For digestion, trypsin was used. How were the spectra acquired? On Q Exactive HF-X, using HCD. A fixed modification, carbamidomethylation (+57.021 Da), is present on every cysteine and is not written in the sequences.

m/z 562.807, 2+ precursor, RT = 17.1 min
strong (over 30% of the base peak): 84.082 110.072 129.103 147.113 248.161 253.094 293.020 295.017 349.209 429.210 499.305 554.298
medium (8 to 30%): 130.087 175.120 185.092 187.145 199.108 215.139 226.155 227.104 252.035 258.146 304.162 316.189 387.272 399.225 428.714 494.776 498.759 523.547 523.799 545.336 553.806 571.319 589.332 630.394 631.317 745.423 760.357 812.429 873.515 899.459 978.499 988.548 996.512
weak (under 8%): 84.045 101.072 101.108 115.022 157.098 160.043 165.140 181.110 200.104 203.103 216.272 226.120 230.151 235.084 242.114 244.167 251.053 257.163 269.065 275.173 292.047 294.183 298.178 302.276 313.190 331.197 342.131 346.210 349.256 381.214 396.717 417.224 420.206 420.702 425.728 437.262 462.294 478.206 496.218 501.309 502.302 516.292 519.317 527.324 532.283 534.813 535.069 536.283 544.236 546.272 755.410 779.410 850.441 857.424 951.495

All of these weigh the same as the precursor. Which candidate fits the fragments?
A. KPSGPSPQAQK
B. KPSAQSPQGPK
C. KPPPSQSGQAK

Option: A; peptide: KPSGPSPQAQK. Matches among the b and y ions: 16 for A, 9 for B and 8 for C.

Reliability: 99%
Peak assignments: y1-H2O = 129.10; imm(K-NH3) = 84.08; b6 = 554.30; y1 = 147.11; y10 = 996.51; y10²⁺ = 498.76; b2 = 226.16; y9 = 899.46; parent-H2O²⁺ = 553.81; y1-NH3 = 130.09; y8 = 812.43; y5 = 571.32; y2-NH3 = 258.15; b10 = 978.50; b9 = 850.44; a1 = 101.11; y3 = 346.21; y2 = 275.17; b8 = 779.41; y7 = 755.41; imm(Q) = 101.07; b3 = 313.19; y2-H2O = 257.16; b9²⁺ = 425.73; imm(Q-NH3) = 84.05; b6-H2O = 536.28